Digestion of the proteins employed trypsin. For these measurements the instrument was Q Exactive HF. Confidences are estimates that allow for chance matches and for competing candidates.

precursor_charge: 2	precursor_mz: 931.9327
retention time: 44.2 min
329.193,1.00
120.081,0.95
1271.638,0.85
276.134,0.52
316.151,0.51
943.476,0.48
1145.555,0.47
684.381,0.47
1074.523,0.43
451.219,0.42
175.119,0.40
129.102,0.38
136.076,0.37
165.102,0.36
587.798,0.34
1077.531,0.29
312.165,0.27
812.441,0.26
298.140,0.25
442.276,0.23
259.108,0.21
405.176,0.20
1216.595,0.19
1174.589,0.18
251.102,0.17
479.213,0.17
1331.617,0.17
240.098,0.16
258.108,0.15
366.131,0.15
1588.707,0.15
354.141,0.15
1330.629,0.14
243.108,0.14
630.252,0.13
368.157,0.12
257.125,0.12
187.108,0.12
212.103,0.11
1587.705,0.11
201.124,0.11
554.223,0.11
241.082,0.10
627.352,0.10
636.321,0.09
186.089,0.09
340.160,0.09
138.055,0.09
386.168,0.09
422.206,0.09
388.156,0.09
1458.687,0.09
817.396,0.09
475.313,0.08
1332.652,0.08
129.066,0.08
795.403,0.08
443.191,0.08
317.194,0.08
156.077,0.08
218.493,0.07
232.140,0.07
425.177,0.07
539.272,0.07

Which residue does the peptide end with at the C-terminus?
That is arginine (R).

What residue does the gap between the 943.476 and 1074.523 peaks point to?
The separation is 131.047, consistent with methionine (M) at residue mass 131.040.

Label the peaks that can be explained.
- y3, 329.193
- Imm-F, 120.081
- b2, 276.134
- y9, 943.476
- y11, 1145.555
- y7, 684.381
- y10, 1074.523
- y1, 175.119
- y3-NH3, 312.165
- y8, 812.441
- y4, 442.276
- b2-NH3, 259.108
- b3, 405.176
- y12, 1216.595
- QE-H2O internal, 240.098
- QE internal, 258.108
- y13, 1330.629
- QN internal, 243.108
- b5-NH3, 630.252
- QEQ-H2O internal, 368.157
- NAA internal, 257.125
- y6, 627.352
- NA internal, 186.089
- QEQ internal, 386.168
- y14, 1458.687
- y8-NH3, 795.403
- EQNA internal, 443.191
- y2, 232.140

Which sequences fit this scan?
{"FQEQNAAMMQGGQLPGR": 0.99}
Looks chimeric with: LSDYIPPPYKNEEAAR, 2+, precursor 931.97. Ions: b2 201.124, b3 316.151, y3 317.194, b4 479.213, y9 1077.531, y10 1174.589, y11 1271.638